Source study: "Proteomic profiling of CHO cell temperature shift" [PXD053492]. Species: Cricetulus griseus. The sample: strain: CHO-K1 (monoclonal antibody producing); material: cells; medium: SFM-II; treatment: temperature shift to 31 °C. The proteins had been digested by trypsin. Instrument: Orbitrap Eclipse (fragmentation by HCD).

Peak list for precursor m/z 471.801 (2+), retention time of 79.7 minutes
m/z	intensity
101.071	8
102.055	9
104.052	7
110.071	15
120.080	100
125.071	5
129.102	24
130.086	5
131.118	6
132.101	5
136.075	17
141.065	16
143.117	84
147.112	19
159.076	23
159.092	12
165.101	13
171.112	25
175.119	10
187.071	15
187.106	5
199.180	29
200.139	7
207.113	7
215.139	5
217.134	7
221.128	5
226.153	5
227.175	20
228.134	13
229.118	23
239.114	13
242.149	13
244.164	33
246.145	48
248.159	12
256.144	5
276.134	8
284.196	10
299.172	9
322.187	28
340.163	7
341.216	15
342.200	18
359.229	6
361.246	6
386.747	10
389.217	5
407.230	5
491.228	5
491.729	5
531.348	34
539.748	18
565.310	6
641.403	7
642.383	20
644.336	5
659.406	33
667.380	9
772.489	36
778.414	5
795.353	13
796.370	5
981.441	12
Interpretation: GIIQGLLTK, probability 99%
Formula: C43H79N11O12
Theoretical neutral mass: 941.5910 Da
Matched intensity: 33%
Bond coverage: 6 of 8
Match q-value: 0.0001
Measured neutral mass: 941.587 Da
Marked peaks:
101.071	8	Q immonium
102.055	9	n/a
104.052	7	n/a
110.071	15	n/a
120.080	100	n/a
125.071	5	n/a
129.102	24	y1-H2O
130.086	5	y1-NH3
131.118	6	n/a
132.101	5	n/a
136.075	17	n/a
141.065	16	n/a
143.117	84	a2
147.112	19	y1
159.076	23	n/a
159.092	12	n/a
165.101	13	n/a
171.112	25	b2
175.119	10	n/a
187.071	15	n/a
187.106	5	n/a
199.180	29	n/a
200.139	7	n/a
207.113	7	n/a
215.139	5	n/a
217.134	7	n/a
221.128	5	n/a
226.153	5	n/a
227.175	20	n/a
228.134	13	n/a
229.118	23	n/a
239.114	13	n/a
242.149	13	n/a
244.164	33	n/a
246.145	48	n/a
248.159	12	y2
256.144	5	n/a
276.134	8	n/a
284.196	10	b3
299.172	9	int IQG
322.187	28	n/a
340.163	7	n/a
341.216	15	n/a
342.200	18	n/a
359.229	6	n/a
361.246	6	y3
386.747	10	y7++
389.217	5	n/a
407.230	5	n/a
491.228	5	n/a
491.729	5	n/a
531.348	34	y5
539.748	18	n/a
565.310	6	n/a
641.403	7	n/a
642.383	20	y6-NH3
644.336	5	n/a
659.406	33	y6
667.380	9	n/a
772.489	36	y7
778.414	5	n/a
795.353	13	n/a
796.370	5	n/a
981.441	12	n/a